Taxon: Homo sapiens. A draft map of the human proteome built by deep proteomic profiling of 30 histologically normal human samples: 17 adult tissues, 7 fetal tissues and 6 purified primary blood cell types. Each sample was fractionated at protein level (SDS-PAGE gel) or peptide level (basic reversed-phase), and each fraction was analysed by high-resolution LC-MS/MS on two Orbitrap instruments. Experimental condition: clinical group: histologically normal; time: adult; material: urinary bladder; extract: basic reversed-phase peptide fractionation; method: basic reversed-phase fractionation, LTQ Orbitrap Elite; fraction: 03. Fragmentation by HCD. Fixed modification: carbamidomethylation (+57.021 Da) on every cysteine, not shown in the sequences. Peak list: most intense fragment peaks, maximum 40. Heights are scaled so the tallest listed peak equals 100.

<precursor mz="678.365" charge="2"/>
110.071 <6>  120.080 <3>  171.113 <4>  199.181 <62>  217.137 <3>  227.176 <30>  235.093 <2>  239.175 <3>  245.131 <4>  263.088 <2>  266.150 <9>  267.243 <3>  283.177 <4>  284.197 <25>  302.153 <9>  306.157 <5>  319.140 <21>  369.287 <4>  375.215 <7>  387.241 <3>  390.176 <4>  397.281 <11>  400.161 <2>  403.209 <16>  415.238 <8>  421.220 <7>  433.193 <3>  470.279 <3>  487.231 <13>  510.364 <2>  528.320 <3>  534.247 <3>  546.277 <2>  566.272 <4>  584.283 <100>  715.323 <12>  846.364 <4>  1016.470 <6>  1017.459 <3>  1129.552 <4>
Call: LILGLMMPPAHY, confident, 99%
Theoretical neutral mass: 1354.7141 Da
Precursor neutral mass: 1354.715 Da
Residues whose order the peaks leave open: H11-Y12
What each peak is:
110.071 <6>(imm H)  120.080 <3>(none)  171.113 <4>(internal-LG)  199.181 <62>(a2)  217.137 <3>(internal-LM-28)  227.176 <30>(b2)  235.093 <2>(internal-MM-28)  239.175 <3>(none)  245.131 <4>(internal-LM)  263.088 <2>(internal-MM)  266.150 <9>(internal-PPA)  267.243 <3>(none)  283.177 <4>(none)  284.197 <25>(internal-ILG)  302.153 <9>(internal-GLM)  306.157 <5>(internal-PAH)  319.140 <21>(y2)  369.287 <4>(a4)  375.215 <7>(none)  387.241 <3>(none)  390.176 <4>(y3)  397.281 <11>(b4)  400.161 <2>(none)  403.209 <16>(internal-PPAH)  415.238 <8>(internal-LGLM)  421.220 <7>(none)  433.193 <3>(internal-GLMM)  470.279 <3>(none)  487.231 <13>(y4)  510.364 <2>(b5)  528.320 <3>(none)  534.247 <3>(none)  546.277 <2>(none)  566.272 <4>(none)  584.283 <100>(y5)  715.323 <12>(y6)  846.364 <4>(y7)  1016.470 <6>(y9)  1017.459 <3>(none)  1129.552 <4>(y10)